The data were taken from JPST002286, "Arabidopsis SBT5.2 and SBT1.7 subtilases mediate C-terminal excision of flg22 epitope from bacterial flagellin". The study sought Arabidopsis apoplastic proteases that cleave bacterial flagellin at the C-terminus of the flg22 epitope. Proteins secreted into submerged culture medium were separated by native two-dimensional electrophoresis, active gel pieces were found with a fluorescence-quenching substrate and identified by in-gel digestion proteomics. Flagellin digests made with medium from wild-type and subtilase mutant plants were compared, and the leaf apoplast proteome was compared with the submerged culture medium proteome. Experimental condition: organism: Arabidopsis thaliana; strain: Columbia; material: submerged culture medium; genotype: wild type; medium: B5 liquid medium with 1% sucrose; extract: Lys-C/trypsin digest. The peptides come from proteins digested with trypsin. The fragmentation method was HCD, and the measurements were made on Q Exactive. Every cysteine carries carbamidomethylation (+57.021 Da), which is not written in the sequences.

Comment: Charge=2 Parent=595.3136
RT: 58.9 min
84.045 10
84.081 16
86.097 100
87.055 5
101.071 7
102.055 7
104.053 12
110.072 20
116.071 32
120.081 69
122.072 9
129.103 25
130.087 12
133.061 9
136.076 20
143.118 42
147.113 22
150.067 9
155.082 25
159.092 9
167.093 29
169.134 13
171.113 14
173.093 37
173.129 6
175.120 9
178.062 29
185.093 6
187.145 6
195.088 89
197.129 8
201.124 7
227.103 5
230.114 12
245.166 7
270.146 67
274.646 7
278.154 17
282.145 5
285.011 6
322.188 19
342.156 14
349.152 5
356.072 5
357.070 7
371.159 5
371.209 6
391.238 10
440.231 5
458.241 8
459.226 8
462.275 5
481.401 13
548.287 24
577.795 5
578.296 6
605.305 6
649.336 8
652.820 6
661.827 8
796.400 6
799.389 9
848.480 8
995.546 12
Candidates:
- GHFSIWALMK (prob. 0.99)
Mods: none; Chemical formula: C57H84N14O12S; Theoretical neutral mass: 1188.6114 Da; Precursor mass error: +1.1 ppm; Measured neutral mass: 1188.613 Da
Labelled peaks:
Imm-K-NH3	84.081
Imm-L/I	86.097
Imm-M	104.053
Imm-H	110.072
Imm-F	120.081
y1-H2O	129.103
y1-NH3	130.087
y1	147.113
Imm-W	159.092
a2	167.093
int. SI-CO	173.129
b2	195.088
int. SI	201.124
y2	278.154
b3	342.156
int. IWA	371.209
y3	391.238
int. SIWA	458.241
y4	462.275
b7	799.389
y7	848.480
y8	995.546